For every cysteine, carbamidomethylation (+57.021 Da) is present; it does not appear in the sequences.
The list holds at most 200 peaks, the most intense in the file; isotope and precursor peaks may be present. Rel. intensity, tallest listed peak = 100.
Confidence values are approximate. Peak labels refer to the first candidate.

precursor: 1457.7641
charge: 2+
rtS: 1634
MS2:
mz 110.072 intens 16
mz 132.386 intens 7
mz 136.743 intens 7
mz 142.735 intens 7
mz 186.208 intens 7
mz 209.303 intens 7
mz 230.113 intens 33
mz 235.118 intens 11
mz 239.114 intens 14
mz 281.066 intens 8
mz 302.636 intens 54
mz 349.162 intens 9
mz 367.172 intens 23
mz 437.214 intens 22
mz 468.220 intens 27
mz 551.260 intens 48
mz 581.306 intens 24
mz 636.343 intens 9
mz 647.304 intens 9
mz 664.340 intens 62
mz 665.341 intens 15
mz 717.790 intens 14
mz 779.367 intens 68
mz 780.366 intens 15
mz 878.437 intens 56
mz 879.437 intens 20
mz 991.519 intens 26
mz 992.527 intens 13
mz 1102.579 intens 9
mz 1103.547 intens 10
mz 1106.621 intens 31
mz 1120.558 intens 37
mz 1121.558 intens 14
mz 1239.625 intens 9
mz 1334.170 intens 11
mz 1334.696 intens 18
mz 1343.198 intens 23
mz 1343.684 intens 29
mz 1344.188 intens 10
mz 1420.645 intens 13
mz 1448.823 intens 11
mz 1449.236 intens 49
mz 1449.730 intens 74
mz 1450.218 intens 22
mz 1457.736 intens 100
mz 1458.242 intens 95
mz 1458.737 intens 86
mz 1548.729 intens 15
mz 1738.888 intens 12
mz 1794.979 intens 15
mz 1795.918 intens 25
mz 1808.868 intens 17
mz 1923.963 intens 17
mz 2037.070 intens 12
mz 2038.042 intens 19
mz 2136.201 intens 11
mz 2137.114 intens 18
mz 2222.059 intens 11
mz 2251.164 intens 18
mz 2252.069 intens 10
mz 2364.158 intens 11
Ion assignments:
prec-NH3++ iso1	1449.730
prec-NH3++	1449.236
b10	1120.558
b9	991.519
y16	1923.963
imm. H	110.072
y15	1794.979
b10 iso1	1121.558
b9 iso1	992.527
b10-NH3	1103.547
y21++	1239.625
Peptide call: HVVTTDLPQEALM(diox)VQEFSRLVQSVR (35%)

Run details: The sample is from Brachypodium distachyon. Recorded for this sample: material: leaf; health: healthy; extract: co-immunoprecipitation eluate, in-gel trypsin digest. The protease here was trypsin. Fragment spectra were generated by HCD and measured on Q Exactive HF.